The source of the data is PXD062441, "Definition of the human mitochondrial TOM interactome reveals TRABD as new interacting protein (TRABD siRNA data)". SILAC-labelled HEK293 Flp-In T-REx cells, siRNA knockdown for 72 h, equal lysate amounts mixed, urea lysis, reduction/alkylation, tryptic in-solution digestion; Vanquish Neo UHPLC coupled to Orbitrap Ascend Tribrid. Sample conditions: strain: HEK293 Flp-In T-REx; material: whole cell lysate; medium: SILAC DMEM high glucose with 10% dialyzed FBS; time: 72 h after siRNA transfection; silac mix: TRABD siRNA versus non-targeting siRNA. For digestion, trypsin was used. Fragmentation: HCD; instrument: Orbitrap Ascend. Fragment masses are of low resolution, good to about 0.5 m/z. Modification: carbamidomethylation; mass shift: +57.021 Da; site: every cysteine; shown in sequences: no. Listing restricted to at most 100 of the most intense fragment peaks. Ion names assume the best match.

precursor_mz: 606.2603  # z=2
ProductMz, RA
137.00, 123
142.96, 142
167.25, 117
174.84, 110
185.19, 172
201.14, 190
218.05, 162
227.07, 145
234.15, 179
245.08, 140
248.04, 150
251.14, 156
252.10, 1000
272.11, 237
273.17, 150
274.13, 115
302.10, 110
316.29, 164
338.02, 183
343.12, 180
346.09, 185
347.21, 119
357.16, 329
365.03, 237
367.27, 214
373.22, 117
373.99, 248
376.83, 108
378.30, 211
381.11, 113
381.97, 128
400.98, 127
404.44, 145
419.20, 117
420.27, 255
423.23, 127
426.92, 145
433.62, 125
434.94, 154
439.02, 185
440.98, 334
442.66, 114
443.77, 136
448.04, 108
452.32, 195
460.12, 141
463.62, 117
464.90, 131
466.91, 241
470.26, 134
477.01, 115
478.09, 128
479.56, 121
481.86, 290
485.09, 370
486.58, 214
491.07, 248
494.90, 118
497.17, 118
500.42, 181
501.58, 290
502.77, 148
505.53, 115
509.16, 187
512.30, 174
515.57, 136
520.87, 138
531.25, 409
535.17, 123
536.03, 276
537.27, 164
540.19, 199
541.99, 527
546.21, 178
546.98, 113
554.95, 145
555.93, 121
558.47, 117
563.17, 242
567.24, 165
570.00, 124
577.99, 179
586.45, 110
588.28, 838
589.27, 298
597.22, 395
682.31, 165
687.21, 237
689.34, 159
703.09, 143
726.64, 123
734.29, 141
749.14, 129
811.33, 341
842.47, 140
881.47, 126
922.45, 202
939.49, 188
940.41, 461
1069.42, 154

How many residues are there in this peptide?
Residue count: 11.

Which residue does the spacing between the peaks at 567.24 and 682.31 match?
The two peaks differ by 115.07; this matches aspartate (D), residue mass 115.03.

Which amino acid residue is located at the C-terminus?
K (lysine).

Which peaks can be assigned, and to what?
252.10: y2, 367.27: y3, 567.24: y5, 682.31: y6, 811.33: y7, 940.41: y8, 1069.42: y9, 272.11: b3, 234.15: y2-H2O, 420.27: y4-H2O, 597.22: prec-H2O++

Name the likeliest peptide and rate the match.
AAEEEDEADPK[Label:13C(6)15N(2)]
Estimated confidence: 0.99